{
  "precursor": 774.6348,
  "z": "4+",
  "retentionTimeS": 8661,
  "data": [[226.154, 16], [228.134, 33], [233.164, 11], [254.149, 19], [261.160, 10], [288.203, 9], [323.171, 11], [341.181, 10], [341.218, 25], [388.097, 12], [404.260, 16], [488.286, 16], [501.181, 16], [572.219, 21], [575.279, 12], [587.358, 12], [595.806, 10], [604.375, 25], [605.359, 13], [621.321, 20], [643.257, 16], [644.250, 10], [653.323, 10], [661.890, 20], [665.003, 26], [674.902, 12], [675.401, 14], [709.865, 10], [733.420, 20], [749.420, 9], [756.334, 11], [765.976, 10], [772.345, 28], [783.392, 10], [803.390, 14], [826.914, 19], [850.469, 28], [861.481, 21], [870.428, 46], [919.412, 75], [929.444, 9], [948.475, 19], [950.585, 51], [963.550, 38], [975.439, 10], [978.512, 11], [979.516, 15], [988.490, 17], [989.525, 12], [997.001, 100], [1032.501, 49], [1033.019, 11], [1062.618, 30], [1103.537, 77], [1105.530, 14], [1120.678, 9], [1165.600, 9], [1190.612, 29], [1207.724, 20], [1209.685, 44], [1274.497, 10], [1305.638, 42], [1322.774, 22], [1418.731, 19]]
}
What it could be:
  KPSENTDFLAPGVSSFIDSNQQESITKR (high)
Chemical formula: C133H211N37O48; Error: -3.4 ppm; Backbone bonds with an ion: 17 of 27; Observed mass: 3094.510 Da; Order not shown by the fragments: K1-P2, S3-D7, G12-V13, S19-N20, S24-I25, T26-R28
Identified fragments:
  226.154 b2
  233.164 int(FL-28)
  254.149 int(PGV)
  261.160 int(FL)
  341.181 int(PGVS)
  404.260 y3
  575.279 int(PGVSSF)
  587.358 y5-17
  595.806 y10^2
  604.375 y5
  644.250 int(PSENTD)
  653.323 y11^2
  665.003 y18^3
  709.865 y12^2
  733.420 y6
  772.345 b7
  783.392 y13^2
  826.914 y14^2
  861.481 y7
  870.428 y15^2
  919.412 b8
  948.475 y17^2
  988.490 y18-17^2
  989.525 y8
  1032.501 b9
  1103.537 b10
  1190.612 y10
  1305.638 y11
  1418.731 y12

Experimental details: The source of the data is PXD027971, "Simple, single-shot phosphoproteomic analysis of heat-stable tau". Species listed for the study: Macaca mulatta and Rattus norvegicus. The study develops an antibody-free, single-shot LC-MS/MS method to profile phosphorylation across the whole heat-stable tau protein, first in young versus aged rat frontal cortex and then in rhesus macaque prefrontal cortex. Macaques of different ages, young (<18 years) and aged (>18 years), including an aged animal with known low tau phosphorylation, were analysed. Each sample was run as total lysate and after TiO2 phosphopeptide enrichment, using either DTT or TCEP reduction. Sample conditions: material: dorsolateral prefrontal cortex; time: 19.5 years of age; age group: aged, low tau phosphorylation; extract: heat-stable fraction, total lysate (unenriched). Proteins were digested with trypsin. MS instrument: Q Exactive.